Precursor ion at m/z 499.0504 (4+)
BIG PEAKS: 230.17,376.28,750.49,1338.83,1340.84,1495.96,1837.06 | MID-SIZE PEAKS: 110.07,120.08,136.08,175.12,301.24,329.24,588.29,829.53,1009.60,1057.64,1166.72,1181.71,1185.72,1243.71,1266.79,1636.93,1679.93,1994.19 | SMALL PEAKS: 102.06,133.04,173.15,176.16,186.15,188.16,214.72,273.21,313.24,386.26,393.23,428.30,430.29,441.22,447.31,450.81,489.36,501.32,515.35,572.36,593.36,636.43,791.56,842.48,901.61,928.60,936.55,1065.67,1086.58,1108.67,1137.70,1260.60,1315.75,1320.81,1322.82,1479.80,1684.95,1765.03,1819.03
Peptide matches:
- [TMT6plex]-AK[TMT6plex]GNVEADAFRK[TMT6plex] (confidence 90%)
Chemical formula: C80[13C]12H152N21[15N]3O24; Theoretical neutral mass: 1992.1725 Da; Precursor mass error: -0.0 ppm; Share of listed intensity explained: 26%; Backbone bonds with an ion: 5 of 11; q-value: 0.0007; Protein: F-box only protein 22 (FBXO22, Q8NEZ5); Measured neutral mass: 1992.172 Da
Identified fragments: y1 376.28, y4 750.49, y6 936.55, b4 829.53, b5 928.60, b6 1057.64, b8 1243.71, y2-NH3 515.35, a1 273.21, immonium E 102.06, immonium F 120.08, intact tag 230.17

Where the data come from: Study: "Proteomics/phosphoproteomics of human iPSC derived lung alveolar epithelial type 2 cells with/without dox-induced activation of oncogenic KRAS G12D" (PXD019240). Species sampled: Homo sapiens. The protease here was trypsin. Instrument: Q Exactive HF-X. These are deconvoluted peaks, so an ion of higher charge, the precursor included, can appear at its 1+ m/z.